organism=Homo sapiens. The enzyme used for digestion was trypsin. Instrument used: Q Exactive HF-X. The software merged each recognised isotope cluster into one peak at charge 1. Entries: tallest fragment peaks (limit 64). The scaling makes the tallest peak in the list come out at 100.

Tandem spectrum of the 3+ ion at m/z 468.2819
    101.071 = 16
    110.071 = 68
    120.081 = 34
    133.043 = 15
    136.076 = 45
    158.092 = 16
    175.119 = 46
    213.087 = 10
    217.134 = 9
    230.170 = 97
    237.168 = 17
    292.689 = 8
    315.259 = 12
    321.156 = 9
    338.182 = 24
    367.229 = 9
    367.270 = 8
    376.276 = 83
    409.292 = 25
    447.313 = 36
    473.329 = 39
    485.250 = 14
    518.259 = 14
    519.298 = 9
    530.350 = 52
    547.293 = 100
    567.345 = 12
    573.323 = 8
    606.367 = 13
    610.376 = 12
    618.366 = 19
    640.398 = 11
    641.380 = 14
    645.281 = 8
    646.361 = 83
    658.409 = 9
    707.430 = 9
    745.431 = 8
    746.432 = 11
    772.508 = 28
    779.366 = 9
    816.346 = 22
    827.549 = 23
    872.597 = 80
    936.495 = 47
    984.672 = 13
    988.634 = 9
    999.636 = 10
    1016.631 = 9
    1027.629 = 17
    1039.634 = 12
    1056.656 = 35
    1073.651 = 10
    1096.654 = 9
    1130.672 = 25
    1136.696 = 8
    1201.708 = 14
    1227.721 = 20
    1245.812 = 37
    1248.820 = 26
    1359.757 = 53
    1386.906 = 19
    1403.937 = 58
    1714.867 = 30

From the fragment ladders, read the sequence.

The precursor has m/z 468.2819 and charge 3+, which gives a neutral mass of 1401.824 Da.

y series, read from the C-terminus, beginning at water plus a proton (19.018):
y1 376.276: +357.258 = K(+229.16)
y2 473.329: +97.053 = P
y3 530.350: +57.021 = G
y4 658.409: +128.059 = Q
How far from the last y ion to MH+? 744.42 = an open gap

Stepping through the b ions from the N-terminus, beginning from a proton (1.007):
b ion 547.293: +546.286 = maybe M + W, after taking off the terminal +229.16; order not shown
b ion 646.361: +99.068 = V
b ion 745.431: +99.070 = V

These singly charged ions give only part of the sequence: <546.286>VVQGPK[TMT6plex].

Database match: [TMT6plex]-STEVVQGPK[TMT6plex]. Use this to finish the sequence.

[TMT6plex]-STE accounts for the 546.286 gap (calc. 546.285).
Total: 1401.823 Da calculated, 1401.824 Da from the precursor.

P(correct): 99%
Assignments: 547.293 [b3], 230.170 [tag ion], 376.276 [y1], 646.361 [b4], 530.350 [y3], 473.329 [y2], 618.366 [a4], 237.168 [y2^2], 101.071 [Q immonium], 641.380 [y4-NH3], 640.398 [y4-H2O], 519.298 [a3], 658.409 [y4], 745.431 [b5]